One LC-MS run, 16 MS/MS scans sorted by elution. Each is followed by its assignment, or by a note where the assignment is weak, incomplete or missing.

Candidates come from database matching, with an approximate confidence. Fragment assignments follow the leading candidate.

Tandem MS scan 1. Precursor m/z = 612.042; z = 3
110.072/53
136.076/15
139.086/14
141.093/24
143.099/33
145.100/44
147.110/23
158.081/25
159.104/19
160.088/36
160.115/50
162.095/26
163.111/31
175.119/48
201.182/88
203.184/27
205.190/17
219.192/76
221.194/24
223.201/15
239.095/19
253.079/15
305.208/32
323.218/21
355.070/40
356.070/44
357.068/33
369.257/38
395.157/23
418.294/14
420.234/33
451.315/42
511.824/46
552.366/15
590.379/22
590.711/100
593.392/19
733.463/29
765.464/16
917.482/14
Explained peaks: 451.315 = y1; 552.366 = y2; 369.257 = b1²⁺; 511.824 = b4²⁺; 590.711 = precursor-CH4SO³⁺
Leading candidate: [+304.2054]-K[+304.2054]IGDM[+15.9949]ITK[+304.2054], probability 90%
Chemical formula: C60[13C]21H144N19[15N]3O22S
Calculated mass: 1833.1162 Da
Neutral mass: 1833.104 Da

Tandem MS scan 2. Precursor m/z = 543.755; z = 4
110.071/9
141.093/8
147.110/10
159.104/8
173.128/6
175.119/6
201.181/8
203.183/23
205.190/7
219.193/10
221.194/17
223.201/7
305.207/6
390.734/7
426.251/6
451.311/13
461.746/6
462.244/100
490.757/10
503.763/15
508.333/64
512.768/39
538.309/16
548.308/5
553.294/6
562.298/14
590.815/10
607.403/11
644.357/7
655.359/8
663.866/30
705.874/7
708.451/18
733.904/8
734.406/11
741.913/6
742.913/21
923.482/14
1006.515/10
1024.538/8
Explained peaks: 175.119 = y1; 110.071 = H immonium
Leading candidate: [+304.2054]-GDHGYHLDAEMQAHMR, probability 60%; alternatively other, probability 40%
Neutral mass: 2170.991 Da

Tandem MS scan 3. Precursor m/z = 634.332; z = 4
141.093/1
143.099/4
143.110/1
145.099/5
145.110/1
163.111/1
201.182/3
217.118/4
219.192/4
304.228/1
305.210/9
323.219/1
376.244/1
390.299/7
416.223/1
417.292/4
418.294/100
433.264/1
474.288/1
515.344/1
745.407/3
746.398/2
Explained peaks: 745.407 = y10²⁺; 376.244 = b1; 433.264 = b2; 746.398 = b5
Leading candidate: [+304.2054]-AGPSEPSDPSDNVIC[+57.0215]K[+304.2054]PR, probability 60%; alternatively other, probability 40%
Neutral mass: 2533.299 Da

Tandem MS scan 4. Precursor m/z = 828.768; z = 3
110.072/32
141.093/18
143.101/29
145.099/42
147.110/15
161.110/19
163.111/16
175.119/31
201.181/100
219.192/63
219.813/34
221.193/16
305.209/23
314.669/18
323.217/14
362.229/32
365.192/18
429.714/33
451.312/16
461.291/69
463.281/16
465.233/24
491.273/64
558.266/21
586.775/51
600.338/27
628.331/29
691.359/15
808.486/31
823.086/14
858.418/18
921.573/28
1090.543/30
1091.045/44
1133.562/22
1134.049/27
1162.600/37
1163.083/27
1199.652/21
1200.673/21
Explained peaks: 175.119 = y1; 808.486 = y4; 921.573 = y5; 461.291 = y5²⁺; 1199.652 = y7; 600.338 = y7²⁺; 362.229 = b1; 491.273 = b2; 628.331 = b3; 314.669 = b3²⁺; 365.192 = b4²⁺; 858.418 = b5; 429.714 = b5²⁺; 465.233 = b6²⁺; 558.266 = b8²⁺; 586.775 = b9²⁺; 463.281 = a2; 823.086 = precursor-NH3³⁺; 110.072 = H immonium; 305.209 = cleaved tag
Leading candidate: [+304.2054]-GEHTEAEGGIYDISNK[+304.2054]R, probability 99%
Chemical formula: C92[13C]14H170N30[15N]2O36
Calculated mass: 2483.2866 Da
Neutral mass: 2483.282 Da

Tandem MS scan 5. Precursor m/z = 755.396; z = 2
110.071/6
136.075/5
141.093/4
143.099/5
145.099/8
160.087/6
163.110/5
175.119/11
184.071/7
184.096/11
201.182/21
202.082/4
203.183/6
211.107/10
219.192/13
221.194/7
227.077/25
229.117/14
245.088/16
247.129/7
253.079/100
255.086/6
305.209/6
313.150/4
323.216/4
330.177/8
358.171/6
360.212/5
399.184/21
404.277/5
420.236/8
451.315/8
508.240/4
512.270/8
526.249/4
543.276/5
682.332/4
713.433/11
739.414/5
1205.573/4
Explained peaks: 451.315 = y1; 420.236 = b1; 682.332 = b3
Leading candidate: [+304.2054]-DFDEFTK[+304.2054], probability 85%; alternatively other, probability 15%
Chemical formula: C55[13C]14H104N14[15N]2O21
Calculated mass: 1508.7972 Da
Neutral mass: 1508.777 Da

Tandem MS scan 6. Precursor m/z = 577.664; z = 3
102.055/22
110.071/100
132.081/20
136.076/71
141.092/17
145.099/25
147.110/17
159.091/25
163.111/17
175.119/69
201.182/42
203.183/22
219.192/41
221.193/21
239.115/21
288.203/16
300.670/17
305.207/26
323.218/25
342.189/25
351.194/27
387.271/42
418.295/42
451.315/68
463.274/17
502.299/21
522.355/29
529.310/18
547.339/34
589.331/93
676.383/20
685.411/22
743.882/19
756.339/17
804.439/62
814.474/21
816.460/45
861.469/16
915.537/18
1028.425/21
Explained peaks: 451.315 = y1; 522.355 = y2; 685.411 = y3; 814.474 = y4; 418.295 = b1; 547.339 = b2; 676.383 = b3; 804.439 = b4; 102.055 = E immonium; 136.076 = Y immonium
Leading candidate: [+304.2054]-LEEQIEYAK[+304.2054], probability 99%
Chemical formula: C64[13C]14H127N17[15N]2O24
Calculated mass: 1729.9712 Da
Neutral mass: 1729.970 Da

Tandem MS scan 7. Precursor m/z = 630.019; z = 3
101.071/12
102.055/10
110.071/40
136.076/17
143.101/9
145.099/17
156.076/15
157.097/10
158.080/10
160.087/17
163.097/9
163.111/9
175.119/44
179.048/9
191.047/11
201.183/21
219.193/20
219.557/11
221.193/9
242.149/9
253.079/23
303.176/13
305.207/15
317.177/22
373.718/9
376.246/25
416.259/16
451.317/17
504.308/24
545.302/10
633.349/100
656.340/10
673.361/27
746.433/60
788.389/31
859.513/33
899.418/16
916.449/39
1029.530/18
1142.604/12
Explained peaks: 175.119 = y1; 303.176 = y2; 416.259 = y3; 545.302 = y4; 673.361 = y5; 788.389 = y6; 916.449 = y7; 1029.530 = y8; 1142.604 = y9; 376.246 = b1; 504.308 = b2; 633.349 = b3; 746.433 = b4; 859.513 = b5; 656.340 = y5-NH3; 899.418 = y7-NH3; 242.149 = internal IQ; 101.071 = Q immonium; 102.055 = E immonium
Leading candidate: [+304.2054]-AQEILIQDQEIQR, probability 99%
Chemical formula: C74[13C]7H138N23[15N]O27
Calculated mass: 1887.0368 Da
Neutral mass: 1887.035 Da

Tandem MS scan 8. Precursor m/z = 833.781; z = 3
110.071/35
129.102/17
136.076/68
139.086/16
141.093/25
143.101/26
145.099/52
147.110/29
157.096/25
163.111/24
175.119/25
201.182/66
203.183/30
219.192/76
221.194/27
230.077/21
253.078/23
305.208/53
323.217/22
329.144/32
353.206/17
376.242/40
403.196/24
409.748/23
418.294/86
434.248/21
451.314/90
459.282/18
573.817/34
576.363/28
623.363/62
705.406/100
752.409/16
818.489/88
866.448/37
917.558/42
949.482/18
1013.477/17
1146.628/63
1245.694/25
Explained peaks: 451.314 = y1; 623.363 = y3; 752.409 = y4; 866.448 = y5; 1013.477 = y6; 576.363 = b3; 705.406 = b4; 818.489 = b5; 917.558 = b6; 1146.628 = b8; 1245.694 = b9; 949.482 = y6-CH4SO; 329.144 = internal VND
Leading candidate: [+304.2054]-GTIEIVNDVQLM[+15.9949]NEGDK[+304.2054], probability 99%
Chemical formula: C92[13C]14H179N27[15N]2O37S
Calculated mass: 2498.3148 Da
Neutral mass: 2498.321 Da

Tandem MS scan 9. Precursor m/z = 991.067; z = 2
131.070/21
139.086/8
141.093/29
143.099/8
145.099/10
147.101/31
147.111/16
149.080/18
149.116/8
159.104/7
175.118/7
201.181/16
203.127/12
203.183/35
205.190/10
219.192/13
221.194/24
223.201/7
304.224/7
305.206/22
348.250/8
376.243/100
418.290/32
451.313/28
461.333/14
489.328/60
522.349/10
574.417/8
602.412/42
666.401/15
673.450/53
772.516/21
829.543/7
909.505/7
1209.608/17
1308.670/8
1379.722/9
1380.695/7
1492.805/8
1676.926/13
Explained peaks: 451.313 = y1; 522.349 = y2; 666.401 = y4; 1209.608 = y9; 1308.670 = y10; 1379.722 = y11; 1492.805 = y12; 376.243 = b1; 489.328 = b2; 602.412 = b3; 673.450 = b4; 772.516 = b5; 829.543 = b6; 348.250 = a1; 461.333 = a2; 574.417 = a3
Leading candidate: [+304.2054]-AILAVGGWNEGSAK[+304.2054], probability 99%
Chemical formula: C75[13C]14H145N23[15N]2O25
Calculated mass: 1980.1254 Da
Neutral mass: 1980.119 Da

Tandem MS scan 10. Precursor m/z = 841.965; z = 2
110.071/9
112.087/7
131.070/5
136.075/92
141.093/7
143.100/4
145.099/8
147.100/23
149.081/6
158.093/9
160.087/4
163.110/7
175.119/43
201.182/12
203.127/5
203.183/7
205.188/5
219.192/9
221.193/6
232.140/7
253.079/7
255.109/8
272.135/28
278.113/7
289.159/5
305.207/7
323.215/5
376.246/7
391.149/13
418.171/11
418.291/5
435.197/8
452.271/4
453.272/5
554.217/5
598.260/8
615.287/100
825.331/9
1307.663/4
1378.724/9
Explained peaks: 175.119 = y1; 232.140 = y2; 1307.663 = y11; 376.246 = b1; 158.093 = y1-NH3; 110.071 = H immonium; 112.087 = R-NH3 immonium
Leading candidate: [+304.2054]-AGEHFLHLLEGR, probability 90%
Chemical formula: C69[13C]7H119N22[15N]O20
Calculated mass: 1681.9207 Da
Neutral mass: 1681.915 Da

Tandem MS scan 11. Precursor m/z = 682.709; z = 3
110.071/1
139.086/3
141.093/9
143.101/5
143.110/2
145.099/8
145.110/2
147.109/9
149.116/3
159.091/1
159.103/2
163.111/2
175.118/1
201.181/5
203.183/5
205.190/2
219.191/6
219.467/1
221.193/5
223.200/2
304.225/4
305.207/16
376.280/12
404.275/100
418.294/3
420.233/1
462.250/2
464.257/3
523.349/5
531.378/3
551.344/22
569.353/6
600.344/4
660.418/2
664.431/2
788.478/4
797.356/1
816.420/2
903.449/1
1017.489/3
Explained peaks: 175.118 = y1; 600.344 = y5; 816.420 = y7; 903.449 = y8; 1017.489 = y9; 418.294 = b1; 531.378 = b2; 660.418 = b3; 788.478 = b4
Leading candidate: [+304.2054]-LLEQLQNSSEPVTQR, probability 90%
Chemical formula: C80[13C]7H148N25[15N]O30
Calculated mass: 2045.1060 Da
Neutral mass: 2045.105 Da

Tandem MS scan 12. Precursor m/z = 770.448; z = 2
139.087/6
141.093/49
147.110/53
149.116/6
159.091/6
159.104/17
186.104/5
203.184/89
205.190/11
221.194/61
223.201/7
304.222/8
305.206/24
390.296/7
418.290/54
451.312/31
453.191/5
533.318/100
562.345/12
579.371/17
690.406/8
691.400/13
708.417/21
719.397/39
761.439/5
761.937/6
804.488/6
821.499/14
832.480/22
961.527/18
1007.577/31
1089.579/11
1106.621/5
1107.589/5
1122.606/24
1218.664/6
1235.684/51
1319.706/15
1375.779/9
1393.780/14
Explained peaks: 451.312 = y1; 579.371 = y2; 708.417 = y3; 821.499 = y4; 1122.606 = y6; 418.290 = b1; 719.397 = b3; 832.480 = b4; 961.527 = b5; 1089.579 = b6; 562.345 = y2-NH3; 690.406 = y3-H2O; 390.296 = a1; 691.400 = a3; 804.488 = a4; 761.439 = precursor-H2O²⁺; 761.937 = precursor-NH3²⁺; 159.091 = W immonium
Leading candidate: [+304.2054]-IWDLEQK[+304.2054], probability 70%; alternatively [+304.2054]-IDWLEQK[+304.2054], probability 25%
The order of two neighbouring residues is in doubt.
Neutral mass: 1538.881 Da

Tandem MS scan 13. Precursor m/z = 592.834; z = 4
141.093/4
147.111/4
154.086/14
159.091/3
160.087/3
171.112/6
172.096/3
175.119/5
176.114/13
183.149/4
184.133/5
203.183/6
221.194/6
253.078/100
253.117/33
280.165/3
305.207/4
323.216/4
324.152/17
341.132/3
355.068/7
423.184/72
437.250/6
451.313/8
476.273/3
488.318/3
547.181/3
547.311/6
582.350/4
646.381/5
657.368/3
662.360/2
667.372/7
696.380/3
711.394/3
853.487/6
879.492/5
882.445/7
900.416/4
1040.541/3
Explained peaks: 175.119 = y1; 657.368 = y7; 853.487 = y9; 476.273 = b2; 547.311 = b3; 646.381 = b4; 667.372 = y14-NH3²⁺
Leading candidate: [+304.2054]-GNAVVDTGSPISIPVGPGTLGR, probability 90%
Chemical formula: C96[13C]7H174N29[15N]O33
Calculated mass: 2367.3065 Da
Neutral mass: 2367.307 Da

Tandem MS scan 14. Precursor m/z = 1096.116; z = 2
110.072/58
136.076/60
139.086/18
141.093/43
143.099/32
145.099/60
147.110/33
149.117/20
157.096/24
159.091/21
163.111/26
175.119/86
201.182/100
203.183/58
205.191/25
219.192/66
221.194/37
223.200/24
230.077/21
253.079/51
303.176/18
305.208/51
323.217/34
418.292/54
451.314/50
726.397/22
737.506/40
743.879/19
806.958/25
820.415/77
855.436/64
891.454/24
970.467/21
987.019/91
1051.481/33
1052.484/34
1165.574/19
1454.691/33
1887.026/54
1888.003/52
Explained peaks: 175.119 = y1; 303.176 = y3; 726.397 = y6; 855.436 = y7; 970.467 = y8; 1454.691 = y12; 737.506 = b1; 806.958 = b8²⁺; 136.076 = Y immonium
Leading candidate: [+304.2054]-K[+304.2054]ELLEDEFYIGAR, probability 99%
Chemical formula: C86[13C]14H159N23[15N]2O29
Calculated mass: 2190.2146 Da
Neutral mass: 2190.217 Da

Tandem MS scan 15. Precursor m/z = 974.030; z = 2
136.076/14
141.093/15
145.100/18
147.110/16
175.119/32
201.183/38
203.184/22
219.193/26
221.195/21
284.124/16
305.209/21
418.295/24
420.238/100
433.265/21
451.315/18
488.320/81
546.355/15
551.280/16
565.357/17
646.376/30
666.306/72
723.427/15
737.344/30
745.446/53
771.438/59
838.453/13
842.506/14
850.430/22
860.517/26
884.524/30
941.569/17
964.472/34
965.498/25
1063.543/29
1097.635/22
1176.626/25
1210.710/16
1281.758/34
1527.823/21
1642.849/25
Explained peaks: 175.119 = y1; 488.320 = y4; 771.438 = y7; 884.524 = y8; 1097.635 = y10; 1210.710 = y11; 1281.758 = y12; 1527.823 = y14; 420.238 = b1; 551.280 = b2; 666.306 = b3; 737.344 = b4; 850.430 = b5; 964.472 = b6; 1063.543 = b7; 1176.626 = b8; 284.124 = internal PAD
Leading candidate: [+304.2054]-DMDALNVLPADIVTR, probability 99%
Chemical formula: C77[13C]7H143N22[15N]O27S
Calculated mass: 1946.0450 Da
Neutral mass: 1946.045 Da

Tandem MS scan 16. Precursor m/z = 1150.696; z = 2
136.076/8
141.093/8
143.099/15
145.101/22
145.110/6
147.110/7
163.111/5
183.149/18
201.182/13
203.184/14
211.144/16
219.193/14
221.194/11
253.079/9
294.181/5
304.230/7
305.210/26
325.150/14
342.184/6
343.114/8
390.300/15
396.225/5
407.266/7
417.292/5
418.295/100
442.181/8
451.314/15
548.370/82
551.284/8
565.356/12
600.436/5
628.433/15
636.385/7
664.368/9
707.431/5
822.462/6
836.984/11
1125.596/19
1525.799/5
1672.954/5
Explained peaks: 451.314 = y1; 548.370 = y2; 1672.954 = y13; 836.984 = y13²⁺; 418.295 = b1; 628.433 = b3; 390.300 = a1; 600.436 = a3; 183.149 = internal PL-CO; 211.144 = internal PL; 294.181 = internal PPV; 407.266 = internal LPPV; 305.210 = cleaved tag
Leading candidate: [+304.2054]-IPLPPVLFGQLGTDPK[+304.2054], probability 90%
Chemical formula: C95[13C]14H178N24[15N]2O27
Calculated mass: 2299.3765 Da
Neutral mass: 2299.377 Da

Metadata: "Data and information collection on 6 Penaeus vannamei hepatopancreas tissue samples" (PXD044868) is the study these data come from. The sample comes from Penaeus vannamei. Experimental condition: material: hepatopancreas; treatment: white spot syndrome virus infection; time: 12 h post infection. Protease used: trypsin. MS instrument: Q Exactive HF.